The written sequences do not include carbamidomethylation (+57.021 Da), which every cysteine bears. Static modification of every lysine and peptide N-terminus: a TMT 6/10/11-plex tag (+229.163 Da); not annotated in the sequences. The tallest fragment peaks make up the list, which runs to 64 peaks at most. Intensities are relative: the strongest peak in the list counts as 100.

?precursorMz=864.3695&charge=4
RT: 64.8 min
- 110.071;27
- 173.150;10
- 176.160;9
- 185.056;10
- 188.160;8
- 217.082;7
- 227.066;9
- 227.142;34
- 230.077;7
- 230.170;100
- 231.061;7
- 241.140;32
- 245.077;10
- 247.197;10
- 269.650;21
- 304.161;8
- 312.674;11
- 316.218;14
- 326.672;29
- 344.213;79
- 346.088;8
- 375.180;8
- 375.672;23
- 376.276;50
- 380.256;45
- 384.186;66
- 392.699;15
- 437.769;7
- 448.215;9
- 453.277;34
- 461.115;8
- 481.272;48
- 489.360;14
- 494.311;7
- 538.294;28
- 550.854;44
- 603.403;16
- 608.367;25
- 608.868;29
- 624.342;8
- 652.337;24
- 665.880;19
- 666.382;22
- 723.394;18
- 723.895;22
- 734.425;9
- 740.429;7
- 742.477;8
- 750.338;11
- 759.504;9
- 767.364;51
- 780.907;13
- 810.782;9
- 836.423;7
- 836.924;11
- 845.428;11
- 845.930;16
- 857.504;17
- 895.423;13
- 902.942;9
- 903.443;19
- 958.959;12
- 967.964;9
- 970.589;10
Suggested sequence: NHGNDQDS[Phospho]DNDEDEDDDDIIDRNIK
Est. probability: 99%
Other possibilities: none close
Mods: phosphorylation on S8
Cleavages seen: 19 of 24
Species: Plasmodium falciparum
Neutral mass: 3453.449 Da
What each peak is: 230.170 intact tag; 344.213 b1; 384.186 b5++; 767.364 b5; 376.276 y1; 481.272 b2; 380.256 y4++; 550.854 y7++; 453.277 a2; 241.140 b2++; 326.672 b4++; 608.868 y8++ M+1; 538.294 b3; 110.071 imm(H); 608.367 y8++; 652.337 b4; 375.672 b5-NH3++; 666.382 y9++ M+1; 723.895 y10++ M+1; 269.650 b3++; 903.443 y13++ M+1; 665.880 y9++; 723.394 y10++; 857.504 y5-NH3; 845.930 y12++ M+1; 603.403 y3; 316.218 a1; 489.360 y2; 780.907 y11++; 895.423 b6; 958.959 y14-NH3++; 836.924 y12-H2O++ M+1; 845.428 y12++; 750.338 b5-NH3; 245.077 int. DE; 970.589 y6-NH3; 759.504 y4; 902.942 y13++; 448.215 b6++; 227.066 int. DE-H2O; 375.180 b5-H2O++; 742.477 y4-NH3; 346.088 int. DDD; 461.115 int. DDDD; 624.342 a4; 494.311 y6++; 437.769 y5++; 231.061 int. DD; 836.423 y12-H2O++; 217.082 int. DE-CO; 230.077 int. ND

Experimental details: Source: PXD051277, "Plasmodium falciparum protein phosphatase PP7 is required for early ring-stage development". The sample was obtained from Plasmodium falciparum 3D7. Sample details: strain: 3D7 DiCre PP7-HA:loxP; material: schizonts (saponin-lysed parasite pellet); medium: RPMI 1640 with Albumax II in human erythrocytes; extract: SMOAC phosphopeptide enrichment, basic reversed-phase fractionation; tmt channels: vehicle (DMSO) vs rapamycin-induced PP7 disruption, 5 each; fraction: fraction 4. Proteolytic enzyme: trypsin. Instrument used: Orbitrap Eclipse. Fragmentation used: HCD.